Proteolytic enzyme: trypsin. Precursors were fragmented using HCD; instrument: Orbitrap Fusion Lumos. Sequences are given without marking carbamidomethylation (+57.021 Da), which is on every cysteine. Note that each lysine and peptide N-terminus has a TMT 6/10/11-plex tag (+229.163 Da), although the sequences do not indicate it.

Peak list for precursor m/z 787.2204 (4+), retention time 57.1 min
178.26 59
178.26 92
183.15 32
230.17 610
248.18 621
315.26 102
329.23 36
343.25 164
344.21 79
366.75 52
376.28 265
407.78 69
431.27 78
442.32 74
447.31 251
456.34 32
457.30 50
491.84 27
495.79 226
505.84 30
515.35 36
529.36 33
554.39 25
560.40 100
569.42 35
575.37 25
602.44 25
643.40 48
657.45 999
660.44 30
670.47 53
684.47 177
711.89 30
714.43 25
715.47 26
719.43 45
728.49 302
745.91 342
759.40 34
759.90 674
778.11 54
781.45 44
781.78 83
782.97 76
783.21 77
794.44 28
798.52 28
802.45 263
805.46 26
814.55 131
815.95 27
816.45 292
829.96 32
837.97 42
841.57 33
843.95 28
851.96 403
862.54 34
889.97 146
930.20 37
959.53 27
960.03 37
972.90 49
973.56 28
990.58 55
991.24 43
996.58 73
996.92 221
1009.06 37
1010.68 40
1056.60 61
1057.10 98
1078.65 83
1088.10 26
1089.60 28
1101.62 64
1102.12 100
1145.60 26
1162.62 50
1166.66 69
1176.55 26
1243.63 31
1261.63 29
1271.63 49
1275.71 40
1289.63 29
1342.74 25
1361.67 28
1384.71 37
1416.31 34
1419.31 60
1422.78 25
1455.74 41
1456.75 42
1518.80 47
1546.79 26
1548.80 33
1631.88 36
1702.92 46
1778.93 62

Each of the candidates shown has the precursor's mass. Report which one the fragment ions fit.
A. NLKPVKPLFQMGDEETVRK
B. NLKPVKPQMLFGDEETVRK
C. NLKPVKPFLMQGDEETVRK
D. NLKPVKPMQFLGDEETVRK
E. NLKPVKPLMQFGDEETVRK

D fits best.

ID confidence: very strong
Peak identities:
376.28,y1
366.75,y4(2+)
431.27,y5(2+)
990.58,y6
495.79,y6(2+)
1162.62,y8
1275.71,y9
1422.78,y10
711.89,y10(2+)
1778.93,y13
889.97,y13(2+)
1166.66,y16(2+)
778.11,y16(3+)
344.21,b1
457.30,b2
814.55,b3
407.78,b3(2+)
1010.68,b5
505.84,b5(2+)
684.47,b6(2+)
798.52,b8(2+)
862.54,b9(2+)
575.37,b9(3+)
1078.65,b13(2+)
719.43,b13(3+)
805.46,b15(3+)
515.35,y2-NH3
715.47,y4-NH3
973.56,y6-NH3
1145.60,y8-NH3
782.97,prec-NH3(4+)
554.39,internal-KPV
230.17,whole tag
783.21,prec-NH3(4+) M+1